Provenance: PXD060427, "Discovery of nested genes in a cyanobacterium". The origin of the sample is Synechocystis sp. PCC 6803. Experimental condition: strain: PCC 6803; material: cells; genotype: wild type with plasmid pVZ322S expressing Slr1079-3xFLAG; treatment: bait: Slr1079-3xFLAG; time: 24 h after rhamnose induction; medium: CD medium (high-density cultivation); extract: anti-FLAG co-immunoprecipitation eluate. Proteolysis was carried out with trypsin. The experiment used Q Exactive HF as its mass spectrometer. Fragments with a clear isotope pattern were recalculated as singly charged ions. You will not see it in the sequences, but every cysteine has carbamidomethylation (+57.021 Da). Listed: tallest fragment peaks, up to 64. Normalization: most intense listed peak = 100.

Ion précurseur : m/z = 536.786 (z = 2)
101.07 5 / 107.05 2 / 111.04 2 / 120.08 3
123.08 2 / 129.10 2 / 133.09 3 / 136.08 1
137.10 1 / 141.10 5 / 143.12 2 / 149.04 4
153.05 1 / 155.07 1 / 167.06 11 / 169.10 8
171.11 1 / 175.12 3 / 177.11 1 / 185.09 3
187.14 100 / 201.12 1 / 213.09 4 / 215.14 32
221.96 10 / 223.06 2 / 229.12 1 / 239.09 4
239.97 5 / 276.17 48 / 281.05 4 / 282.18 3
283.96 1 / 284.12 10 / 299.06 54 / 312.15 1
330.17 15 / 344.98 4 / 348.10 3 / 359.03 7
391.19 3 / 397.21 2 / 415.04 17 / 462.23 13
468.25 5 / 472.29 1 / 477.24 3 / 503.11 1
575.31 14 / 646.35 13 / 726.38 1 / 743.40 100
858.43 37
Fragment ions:
mz,ion
175.12,y1
276.17,y2
391.19,y3
462.23,y4
575.31,y5
646.35,y6
743.40,y7
858.43,y8
215.14,b2
330.17,b3
726.38,y7-NH3
312.15,b3-H2O
187.14,a2
141.10,int(PA-CO)
169.10,int(PA)
185.09,int(DP-CO)
201.12,int(LD-CO)
213.09,int(DP)
229.12,int(LD)
282.18,int(PAL)
284.12,int(DPA)
397.21,int(LDPA)
468.25,int(PALAD)
Best hit: TLDPALADTR
Conf.: very high
Monoisotopic mass: 1071.5560 Da
Matched intensity: 72%
Bond coverage: 8 of 9
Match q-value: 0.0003
Source protein: IMP dehydrogenase subunit (guaB, P73853)
Position in protein: 28-37
Taxon: Synechocystis sp.